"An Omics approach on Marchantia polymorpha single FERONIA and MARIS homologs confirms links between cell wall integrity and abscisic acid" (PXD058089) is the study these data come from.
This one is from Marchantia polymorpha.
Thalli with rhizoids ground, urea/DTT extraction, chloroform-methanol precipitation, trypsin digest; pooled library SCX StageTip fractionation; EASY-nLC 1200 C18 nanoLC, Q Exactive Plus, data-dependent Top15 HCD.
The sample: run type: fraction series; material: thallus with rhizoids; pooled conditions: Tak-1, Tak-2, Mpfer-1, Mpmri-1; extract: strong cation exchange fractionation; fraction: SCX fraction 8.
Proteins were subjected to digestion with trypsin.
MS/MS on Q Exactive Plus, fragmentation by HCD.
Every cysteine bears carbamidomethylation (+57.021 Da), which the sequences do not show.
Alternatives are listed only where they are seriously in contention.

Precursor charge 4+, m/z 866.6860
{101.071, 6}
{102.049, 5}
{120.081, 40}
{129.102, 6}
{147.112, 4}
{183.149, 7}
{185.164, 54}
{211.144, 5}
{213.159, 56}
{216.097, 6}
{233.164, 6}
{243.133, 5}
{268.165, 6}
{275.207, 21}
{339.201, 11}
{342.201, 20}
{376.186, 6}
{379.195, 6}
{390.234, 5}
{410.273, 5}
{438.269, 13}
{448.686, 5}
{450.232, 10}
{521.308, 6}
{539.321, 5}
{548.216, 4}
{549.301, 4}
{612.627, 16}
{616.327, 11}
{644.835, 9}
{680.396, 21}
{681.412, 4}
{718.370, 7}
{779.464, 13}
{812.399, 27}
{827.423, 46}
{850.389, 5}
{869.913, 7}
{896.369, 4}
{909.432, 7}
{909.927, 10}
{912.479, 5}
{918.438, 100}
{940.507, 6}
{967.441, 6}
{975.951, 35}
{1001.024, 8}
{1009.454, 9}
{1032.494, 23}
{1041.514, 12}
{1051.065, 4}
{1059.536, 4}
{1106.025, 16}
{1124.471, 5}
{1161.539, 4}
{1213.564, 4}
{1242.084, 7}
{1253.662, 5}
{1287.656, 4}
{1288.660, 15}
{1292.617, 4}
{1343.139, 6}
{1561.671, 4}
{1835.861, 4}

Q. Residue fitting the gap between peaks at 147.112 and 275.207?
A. The spacing comes out at 128.095. That corresponds to lysine (K), residue mass 128.095.

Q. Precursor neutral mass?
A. 3462.715 Da, i.e. (m/z − 1.00728) × 4.

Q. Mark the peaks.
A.
147.112  y1
275.207  y2
390.234  y3
616.327  y5
827.423  y7
940.507  y8
1288.660  y11
644.835  y11 2+
718.370  y12 2+
812.399  y14 2+
869.913  y15 2+
1835.861  y16
918.438  y16 2+
612.627  y16 3+
975.951  y17 2+
1032.494  y18 2+
1106.025  y19 2+
1213.564  y21 2+
1242.084  y22 2+
1292.617  y23 2+
1343.139  y24 2+
1041.514  y29 3+
213.159  b2
342.201  b3
680.396  b7
779.464  b8
1253.662  b13
129.102  y1-H2O
909.432  y16-H2O 2+
909.927  y16-NH3 2+
967.441  y17-NH3 2+
1161.539  y20-NH3 2+
185.164  a2
183.149  internal-PL-CO
211.144  internal-PL
216.097  internal-SQ
243.133  internal-LE
268.165  internal-PLG
339.201  internal-PLGA
376.186  internal-FLD
438.269  internal-PLGAV
539.321  internal-PLGAVT
548.216  internal-PDGMF
101.071  imm Q
120.081  imm F

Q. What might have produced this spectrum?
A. VLEPLGAVTTGSQFLDPDGMFPNHIPNPEDKK
Conf.: confident, 99%

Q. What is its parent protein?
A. phosphoglucomutase (alpha-D-glucose-1,6-bisphosphate-dependent) (Mp_4g11210, A0AAF6B8Q8), residues 307 to 338; the same sequence is also encoded elsewhere (other genes: 1).

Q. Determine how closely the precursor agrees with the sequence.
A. The theoretical m/z is 866.6855, which gives an error of +0.6 ppm.

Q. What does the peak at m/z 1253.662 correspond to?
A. The peak at m/z 1253.662 comes from b13, that is, the first 13 residues (VLEPLGAVTTGSQ), charge 1+.

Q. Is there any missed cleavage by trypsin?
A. 1, C-terminal to K31.